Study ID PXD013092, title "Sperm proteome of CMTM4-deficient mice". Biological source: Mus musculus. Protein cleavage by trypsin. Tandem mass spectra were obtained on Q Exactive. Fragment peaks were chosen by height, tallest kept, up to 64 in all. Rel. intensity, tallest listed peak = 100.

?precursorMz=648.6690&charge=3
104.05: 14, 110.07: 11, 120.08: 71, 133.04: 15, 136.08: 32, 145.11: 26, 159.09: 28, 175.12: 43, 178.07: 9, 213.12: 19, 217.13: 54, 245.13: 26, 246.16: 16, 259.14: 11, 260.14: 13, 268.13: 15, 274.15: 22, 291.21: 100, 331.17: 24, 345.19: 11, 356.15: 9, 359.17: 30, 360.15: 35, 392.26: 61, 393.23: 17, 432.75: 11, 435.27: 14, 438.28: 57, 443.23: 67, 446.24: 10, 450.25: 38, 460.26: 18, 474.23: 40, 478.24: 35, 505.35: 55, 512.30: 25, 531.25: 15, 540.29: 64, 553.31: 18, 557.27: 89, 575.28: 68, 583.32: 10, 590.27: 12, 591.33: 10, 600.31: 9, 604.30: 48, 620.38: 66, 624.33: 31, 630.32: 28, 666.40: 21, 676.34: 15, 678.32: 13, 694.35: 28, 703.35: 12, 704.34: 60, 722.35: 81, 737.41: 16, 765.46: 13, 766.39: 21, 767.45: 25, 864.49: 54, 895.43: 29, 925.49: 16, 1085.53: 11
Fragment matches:
y1 291.21
y2 392.26
y3 505.35
y4 620.38
y6 864.49
y6++ 432.75
b1 274.15
b2 345.19
b3 474.23
b4 575.28
b5 722.35
b4-H2O 557.27
b5-H2O 704.34
a1 246.16
a3 446.24
a5 694.35
FP-CO internal 217.13
FP internal 245.13
PFN internal 359.17
PFD internal 360.15
imm(F) 120.08
cleaved tag 145.11
Ranked matches:
  (itraq4)-EAETFPFNPFDLTK(itraq4) (secure)
Chemical formula: C86[13C]6H134N18[15N]2O26
Calculated monoisotopic mass: 1942.9920 Da
Precursor error: -3.5 ppm
Intensity explained: 52%
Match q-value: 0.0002
Protein's organism: Mus musculus
Precursor neutral mass: 1942.985 Da